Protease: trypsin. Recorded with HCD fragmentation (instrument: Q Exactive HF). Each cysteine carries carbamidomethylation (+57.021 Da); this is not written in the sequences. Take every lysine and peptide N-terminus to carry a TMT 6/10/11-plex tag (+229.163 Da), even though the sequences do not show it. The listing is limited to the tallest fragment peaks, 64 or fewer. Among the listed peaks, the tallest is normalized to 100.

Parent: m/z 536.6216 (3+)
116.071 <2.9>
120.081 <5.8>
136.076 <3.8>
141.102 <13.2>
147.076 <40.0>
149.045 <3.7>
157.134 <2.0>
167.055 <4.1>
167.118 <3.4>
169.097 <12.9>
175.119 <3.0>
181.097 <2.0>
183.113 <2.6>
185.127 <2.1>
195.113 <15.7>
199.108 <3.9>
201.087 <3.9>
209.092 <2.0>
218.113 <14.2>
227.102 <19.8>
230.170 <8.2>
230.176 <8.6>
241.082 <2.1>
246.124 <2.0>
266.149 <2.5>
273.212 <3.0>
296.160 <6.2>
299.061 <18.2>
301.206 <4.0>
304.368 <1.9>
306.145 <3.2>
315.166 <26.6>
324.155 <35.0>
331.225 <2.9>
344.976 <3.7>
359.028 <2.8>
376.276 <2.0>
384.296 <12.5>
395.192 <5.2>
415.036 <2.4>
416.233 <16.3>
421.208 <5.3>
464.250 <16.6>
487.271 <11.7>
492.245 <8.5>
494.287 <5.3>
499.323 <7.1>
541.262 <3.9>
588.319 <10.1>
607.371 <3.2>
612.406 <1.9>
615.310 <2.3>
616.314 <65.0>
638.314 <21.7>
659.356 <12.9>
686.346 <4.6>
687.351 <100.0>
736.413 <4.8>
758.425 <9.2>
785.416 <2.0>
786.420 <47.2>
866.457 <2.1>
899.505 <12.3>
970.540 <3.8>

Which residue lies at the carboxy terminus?
Residue: glutamine (Q).

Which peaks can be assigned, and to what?
147.076 (y1 +Q); 218.113 (y2 +A); 315.166 (y3 +P); 541.262 (y5 +PE); 638.314 (y6 +P); 301.206 (b1 +A); 416.233 (b2 +D); 487.271 (b3 +A); 616.314 (b4 +E); 687.351 (b5 +A); 786.420 (b6 +V); 899.505 (b7 +L); 970.540 (b8 +A); 201.087 (y2-NH3); 273.212 (a1); 588.319 (a4); 659.356 (a5); 758.425 (a6); 141.102 (AP-CO internal); 157.134 (LA-CO internal); 167.118 (PP-CO internal); 169.097 (AP internal); 185.127 (LA internal); 195.113 (PP internal); 199.108 (PE-CO internal); 209.092 (PE-H2O internal); 227.102 (PE internal); 266.149 (APP internal); 306.145 (PPE-H2O internal); 324.155 (PPE internal); 395.192 (APPE internal); 421.208 (PPEP internal); 492.245 (PPEPA internal); 230.170 (whole tag)

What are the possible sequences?
ADAEAVLAPPEPAQ
Chance of being right: 99%